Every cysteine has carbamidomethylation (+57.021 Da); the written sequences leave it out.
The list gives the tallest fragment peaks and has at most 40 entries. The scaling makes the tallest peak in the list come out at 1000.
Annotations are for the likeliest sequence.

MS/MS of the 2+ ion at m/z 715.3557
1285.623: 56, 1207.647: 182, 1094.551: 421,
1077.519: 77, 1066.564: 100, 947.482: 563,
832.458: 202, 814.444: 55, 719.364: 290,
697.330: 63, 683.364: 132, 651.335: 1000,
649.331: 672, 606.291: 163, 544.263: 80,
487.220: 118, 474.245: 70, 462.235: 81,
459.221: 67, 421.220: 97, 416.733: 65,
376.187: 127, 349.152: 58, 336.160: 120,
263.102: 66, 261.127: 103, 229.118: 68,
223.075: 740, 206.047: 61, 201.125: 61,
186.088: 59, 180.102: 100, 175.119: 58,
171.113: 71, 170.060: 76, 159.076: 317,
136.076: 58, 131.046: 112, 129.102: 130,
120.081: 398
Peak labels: 223.075 y2, 947.482 b8, 1094.551 b9, 120.081 Imm-F, 159.076 y2-64, 719.364 b6, 832.458 b7, 1207.647 b10, 606.291 b5, 376.187 internal IDF, 336.160 y3, 261.127 internal LM(+15.99), 1066.564 a9, 462.235 internal SNFL, 1077.519 b9-17, 474.245 b8^2+, 229.118 internal ID, 459.221 b4, 263.102 internal DF, 416.733 b7^2+, 201.125 internal ID-28, 349.152 internal SNF, 814.444 b7-18
Likeliest peptide: KESNFLIDFLM(+15.99)G, probability 99%
Modifications: oxidation on M11
Chemical formula: C65H100N14O20S
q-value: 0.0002
Protein match: ADP,ATP carrier protein 2 (PET9, P18239)
Position in protein: 19-30
Taxon: Saccharomyces cerevisiae
Neutral mass: 1428.697 Da
Termini: one end was not made by the enzyme
Order taken from the database: K1-N4, M11-G12

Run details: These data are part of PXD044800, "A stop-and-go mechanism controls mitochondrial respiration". The sample under study is from Saccharomyces cerevisiae. Sample details: material: mitochondria. Cleavage enzyme: trypsin. The measurements were made on Orbitrap Exploris 480.